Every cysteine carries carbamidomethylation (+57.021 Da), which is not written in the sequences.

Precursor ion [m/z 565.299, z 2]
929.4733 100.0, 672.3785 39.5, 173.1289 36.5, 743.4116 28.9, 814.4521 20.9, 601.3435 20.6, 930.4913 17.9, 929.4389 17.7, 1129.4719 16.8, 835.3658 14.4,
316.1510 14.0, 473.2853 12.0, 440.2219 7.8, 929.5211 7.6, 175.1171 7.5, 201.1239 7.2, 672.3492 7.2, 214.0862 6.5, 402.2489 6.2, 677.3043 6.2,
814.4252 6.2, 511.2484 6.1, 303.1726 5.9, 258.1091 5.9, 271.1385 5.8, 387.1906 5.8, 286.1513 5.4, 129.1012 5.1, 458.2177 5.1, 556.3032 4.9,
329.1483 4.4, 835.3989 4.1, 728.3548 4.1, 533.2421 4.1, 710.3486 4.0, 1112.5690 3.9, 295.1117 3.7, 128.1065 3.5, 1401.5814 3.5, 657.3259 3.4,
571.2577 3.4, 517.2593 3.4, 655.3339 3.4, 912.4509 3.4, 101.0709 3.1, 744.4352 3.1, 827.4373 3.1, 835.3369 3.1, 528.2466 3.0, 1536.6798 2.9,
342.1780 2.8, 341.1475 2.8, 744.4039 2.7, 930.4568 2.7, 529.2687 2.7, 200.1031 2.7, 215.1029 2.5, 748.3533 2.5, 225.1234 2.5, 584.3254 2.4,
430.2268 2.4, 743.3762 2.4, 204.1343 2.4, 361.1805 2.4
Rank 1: TVDAAAQAVQR
Est. probability: 99%
Mods: none
Formula: C46H80N16O17
Monoisotopic mass: 1128.5887 Da
Intensity explained: 74%
Order taken from the database: T1-V2
Assignments:
929.4733 100.0 y9, 672.3785 39.5 y6, 173.1289 36.5 a2, 743.4116 28.9 y7, 814.4521 20.9 y8, 601.3435 20.6 y5, 930.4913 17.9 y9 13C, 929.4389 17.7 ?, 1129.4719 16.8 ?, 835.3658 14.4 ?,
316.1510 14.0 b3, 473.2853 12.0 y4, 440.2219 7.8 b5-18, 929.5211 7.6 ?, 175.1171 7.5 y1, 201.1239 7.2 b2, 672.3492 7.2 ?, 214.0862 6.5 ?, 402.2489 6.2 y3, 677.3043 6.2 ?,
814.4252 6.2 ?, 511.2484 6.1 b6-18, 303.1726 5.9 y2, 258.1091 5.9 int. DAA, 271.1385 5.8 int. AAQ, 387.1906 5.8 b4, 286.1513 5.4 y2-17, 129.1012 5.1 ?, 458.2177 5.1 b5, 556.3032 4.9 p-18^2+,
329.1483 4.4 int. DAAA, 835.3989 4.1 ?, 728.3548 4.1 b8, 533.2421 4.1 ?, 710.3486 4.0 b8-18, 1112.5690 3.9 ?, 295.1117 3.7 ?, 128.1065 3.5 ?, 1401.5814 3.5 ?, 657.3259 3.4 b7,
571.2577 3.4 ?, 517.2593 3.4 ?, 655.3339 3.4 y6-17, 912.4509 3.4 y9-17, 101.0709 3.1 Imm-Q, 744.4352 3.1 ?, 827.4373 3.1 b9, 835.3369 3.1 ?, 528.2466 3.0 ?, 1536.6798 2.9 ?,
342.1780 2.8 int. AAAQ, 341.1475 2.8 ?, 744.4039 2.7 y7 13C, 930.4568 2.7 ?, 529.2687 2.7 b6, 200.1031 2.7 int. AQ, 215.1029 2.5 int. VD, 748.3533 2.5 ?, 225.1234 2.5 ?, 584.3254 2.4 y5-17,
430.2268 2.4 a5, 743.3762 2.4 ?, 204.1343 2.4 ?, 361.1805 2.4 ?

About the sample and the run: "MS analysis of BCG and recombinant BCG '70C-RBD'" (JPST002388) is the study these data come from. Sample details: organism: Mycobacterium bovis BCG; medium: Sauton medium; extract: SDS-PAGE gel band, in-gel trypsin digest. The protease used was trypsin. Spectrometer: TripleTOF 5600.